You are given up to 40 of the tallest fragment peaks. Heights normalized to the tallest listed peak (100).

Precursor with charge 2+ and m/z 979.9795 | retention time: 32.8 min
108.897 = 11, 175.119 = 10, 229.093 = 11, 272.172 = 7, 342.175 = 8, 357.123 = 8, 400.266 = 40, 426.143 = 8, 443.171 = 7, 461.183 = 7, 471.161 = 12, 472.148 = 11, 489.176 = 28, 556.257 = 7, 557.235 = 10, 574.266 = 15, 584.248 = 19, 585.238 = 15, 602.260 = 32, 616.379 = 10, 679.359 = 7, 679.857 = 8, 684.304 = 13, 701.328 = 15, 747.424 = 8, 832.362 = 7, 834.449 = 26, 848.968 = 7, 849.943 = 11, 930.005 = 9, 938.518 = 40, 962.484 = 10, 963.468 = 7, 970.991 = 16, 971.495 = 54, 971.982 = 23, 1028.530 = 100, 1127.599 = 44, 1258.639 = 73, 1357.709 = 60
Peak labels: y1 +R 175.119 | y6 616.379 | y7 +M 747.424 | y8 +S 834.449 | y10 +GH 1028.530 | y11 +V 1127.599 | y12 +M 1258.639 | y13 +V 1357.709 | y13 2+ 679.359 | y16 2+ +NNI 849.943 | b4 489.176 | b5 +I 602.260 | b6 +V 701.328 | b7 +M 832.362 | b3-H2O 357.123 | b4-H2O 471.161 | b4-NH3 472.148 | b5-H2O 584.248 | b5-NH3 585.238 | b6-NH3 684.304 | a4 461.183 | a5 574.266 | int(NN) 229.093 | int(NNI) 342.175 | y13 2+ iso1 679.857
Candidate: EMNNIVMVGHSMGGLITR
Probability correct: 0.90
Backbone bonds with an ion: 10 of 17
Residues whose order the peaks leave open: E1-M2, G9-H10, G13-T17

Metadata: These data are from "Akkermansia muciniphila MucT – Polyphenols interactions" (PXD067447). Taxon: Akkermansia muciniphila ATCC BAA-835. Sample conditions: strain: MucT (ATCC BAA-835); material: cells; medium: basal medium; treatment: vehicle control; time: 21 h. The enzyme used for digestion was trypsin. Spectra were acquired by HCD fragmentation; the instrument was Orbitrap Exploris 480.